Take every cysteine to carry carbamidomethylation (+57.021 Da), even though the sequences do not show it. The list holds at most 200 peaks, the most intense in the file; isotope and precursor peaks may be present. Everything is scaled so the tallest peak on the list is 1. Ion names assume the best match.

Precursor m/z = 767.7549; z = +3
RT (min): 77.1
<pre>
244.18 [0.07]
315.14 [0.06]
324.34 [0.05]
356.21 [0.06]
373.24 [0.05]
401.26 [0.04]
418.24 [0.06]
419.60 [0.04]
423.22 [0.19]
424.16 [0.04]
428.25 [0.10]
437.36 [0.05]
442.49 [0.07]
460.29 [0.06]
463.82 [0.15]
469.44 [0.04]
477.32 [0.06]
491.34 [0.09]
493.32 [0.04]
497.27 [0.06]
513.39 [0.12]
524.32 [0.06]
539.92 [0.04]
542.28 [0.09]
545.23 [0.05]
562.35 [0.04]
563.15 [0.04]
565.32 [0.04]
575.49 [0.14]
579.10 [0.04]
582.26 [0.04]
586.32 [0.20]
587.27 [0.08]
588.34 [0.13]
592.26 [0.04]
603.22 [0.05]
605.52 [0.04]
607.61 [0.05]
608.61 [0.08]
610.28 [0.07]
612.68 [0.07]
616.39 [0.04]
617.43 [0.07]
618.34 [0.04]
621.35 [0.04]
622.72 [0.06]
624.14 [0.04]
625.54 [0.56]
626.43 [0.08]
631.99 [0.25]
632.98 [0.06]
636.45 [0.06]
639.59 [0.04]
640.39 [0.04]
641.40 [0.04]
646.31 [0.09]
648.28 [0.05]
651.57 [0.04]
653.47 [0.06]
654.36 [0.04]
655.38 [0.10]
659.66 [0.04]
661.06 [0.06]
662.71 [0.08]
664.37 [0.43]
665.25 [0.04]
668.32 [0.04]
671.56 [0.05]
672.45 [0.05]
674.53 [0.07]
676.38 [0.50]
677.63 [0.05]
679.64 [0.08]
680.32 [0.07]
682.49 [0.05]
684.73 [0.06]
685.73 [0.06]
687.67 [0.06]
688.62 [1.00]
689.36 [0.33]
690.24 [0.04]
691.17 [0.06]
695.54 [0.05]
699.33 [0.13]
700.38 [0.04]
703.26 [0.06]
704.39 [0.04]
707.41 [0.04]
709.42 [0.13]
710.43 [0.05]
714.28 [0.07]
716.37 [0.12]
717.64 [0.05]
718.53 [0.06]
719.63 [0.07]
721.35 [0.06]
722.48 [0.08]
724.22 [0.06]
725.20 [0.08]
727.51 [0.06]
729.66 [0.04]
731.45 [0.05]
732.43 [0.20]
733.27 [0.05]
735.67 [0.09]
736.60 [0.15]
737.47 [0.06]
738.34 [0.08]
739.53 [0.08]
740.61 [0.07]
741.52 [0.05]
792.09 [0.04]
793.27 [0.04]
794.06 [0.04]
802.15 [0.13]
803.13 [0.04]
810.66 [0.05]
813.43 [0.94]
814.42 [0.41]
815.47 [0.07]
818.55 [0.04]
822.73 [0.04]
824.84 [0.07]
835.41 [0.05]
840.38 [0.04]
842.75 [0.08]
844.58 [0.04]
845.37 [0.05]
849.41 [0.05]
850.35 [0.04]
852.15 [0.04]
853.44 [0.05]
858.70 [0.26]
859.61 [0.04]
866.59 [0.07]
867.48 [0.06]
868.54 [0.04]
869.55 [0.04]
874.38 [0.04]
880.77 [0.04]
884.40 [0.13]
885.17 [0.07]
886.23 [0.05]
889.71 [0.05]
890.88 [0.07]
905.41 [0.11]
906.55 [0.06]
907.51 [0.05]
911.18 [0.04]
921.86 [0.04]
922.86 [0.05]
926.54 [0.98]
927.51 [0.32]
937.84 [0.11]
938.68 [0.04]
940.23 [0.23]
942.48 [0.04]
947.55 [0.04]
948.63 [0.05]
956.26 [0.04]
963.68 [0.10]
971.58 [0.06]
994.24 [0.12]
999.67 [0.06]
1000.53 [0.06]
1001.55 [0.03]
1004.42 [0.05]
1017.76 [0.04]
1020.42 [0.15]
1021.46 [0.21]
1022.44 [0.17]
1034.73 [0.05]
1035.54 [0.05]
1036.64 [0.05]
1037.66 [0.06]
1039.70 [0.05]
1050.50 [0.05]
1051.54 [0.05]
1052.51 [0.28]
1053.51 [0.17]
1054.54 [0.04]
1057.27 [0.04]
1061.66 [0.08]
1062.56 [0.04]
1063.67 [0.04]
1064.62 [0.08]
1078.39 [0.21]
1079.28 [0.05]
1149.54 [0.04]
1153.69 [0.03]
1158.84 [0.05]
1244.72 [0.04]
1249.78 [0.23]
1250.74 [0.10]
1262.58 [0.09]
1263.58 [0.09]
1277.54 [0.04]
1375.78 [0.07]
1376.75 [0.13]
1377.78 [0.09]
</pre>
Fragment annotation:
423.22 y3 +YLK
586.32 y4 +Y
699.33 y5 +I
813.43 y7 +GG
926.54 y8 +L
463.82 y8 2+
1039.70 y9 +L
1249.78 y11 +PL
625.54 y11 2+
709.42 y13 2+ +PA
937.84 y17 2+
994.24 y18 2+ +I
244.18 b2 +NE
315.14 b3 +A
428.25 b4 +I
542.28 b5 +N
655.38 b6 +L
884.40 b8 +DN
1052.51 b10 +PA
1149.54 b11 +P
575.49 b11 2+
1262.58 b12 +L
631.99 b12 2+
1375.78 b13 +L
688.62 b13 2+
802.15 b16 2+ +LGG
858.70 b17 2+ +I
940.23 b18 2+ +Y
1078.39 b20 2+ +YL
738.34 y6-H2O
424.16 y3 isotope
587.27 y4 isotope
700.38 y5 isotope
814.42 y7 isotope
927.51 y8 isotope
1053.51 b10 isotope
1250.74 y11 isotope
Likeliest peptide: NEAINLDNPAPLLLGGIYYLK (0.99)
PTMs: none
Monoisotopic mass: 2300.2416 Da
Precursor error: +0.5 ppm
Bonds covered: 15 of 20
From protein: Hook complex protein, conserved (TCDM_03461, V5B3J6)
Measured neutral mass: 2300.243 Da

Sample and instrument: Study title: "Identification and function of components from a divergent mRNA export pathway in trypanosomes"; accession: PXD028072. Source organism: Trypanosoma cruzi Dm28c. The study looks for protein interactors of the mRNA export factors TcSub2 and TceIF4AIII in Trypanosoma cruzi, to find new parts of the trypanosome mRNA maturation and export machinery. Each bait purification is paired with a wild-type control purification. Conditions of this sample: strain: Dm28c; genotype: wild type. Proteolysis was carried out with trypsin. Source instrument: LTQ Orbitrap XL ETD. Fragment tolerance: 0.5 m/z.